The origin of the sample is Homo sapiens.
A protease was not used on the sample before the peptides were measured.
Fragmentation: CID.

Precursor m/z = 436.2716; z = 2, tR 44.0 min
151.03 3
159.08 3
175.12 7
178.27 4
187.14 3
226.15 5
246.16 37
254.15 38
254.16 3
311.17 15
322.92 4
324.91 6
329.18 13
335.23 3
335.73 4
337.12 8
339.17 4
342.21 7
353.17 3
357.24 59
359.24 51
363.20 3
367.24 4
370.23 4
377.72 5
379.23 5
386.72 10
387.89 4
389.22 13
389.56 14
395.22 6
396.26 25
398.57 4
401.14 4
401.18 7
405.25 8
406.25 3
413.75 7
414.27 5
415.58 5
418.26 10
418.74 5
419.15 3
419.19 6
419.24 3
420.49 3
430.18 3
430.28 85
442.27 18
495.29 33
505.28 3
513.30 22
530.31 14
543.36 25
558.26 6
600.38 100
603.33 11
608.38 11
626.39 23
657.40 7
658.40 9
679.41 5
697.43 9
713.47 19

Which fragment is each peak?
  175.12 y1 +R
  246.16 y2 +A
  359.24 y3 +L
  430.28 y4 +A
  543.36 y5 +L
  600.38 y6 +G
  713.47 y7 +I
  357.24 y7++
  159.08 b2 +GT
  329.18 b4 +IG
  442.27 b5 +L
  513.30 b6 +A
  626.39 b7 +L
  697.43 b8 +A
  342.21 y3-NH3
  254.15 b3-H2O
  311.17 b4-H2O
  495.29 b6-H2O
  608.38 b7-H2O
  679.41 b8-H2O
  414.27 a5

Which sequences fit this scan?
GTIGLALAR
Posterior probability: 0.99

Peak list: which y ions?
y1, y2, y3, y4, y5, y6 and y7.

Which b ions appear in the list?
b2, b4, b5, b6, b7 and b8.

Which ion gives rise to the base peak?
The peak at m/z 600.38 is assigned to y6, which represents the last 6 residues (GLALAR), charge 1+.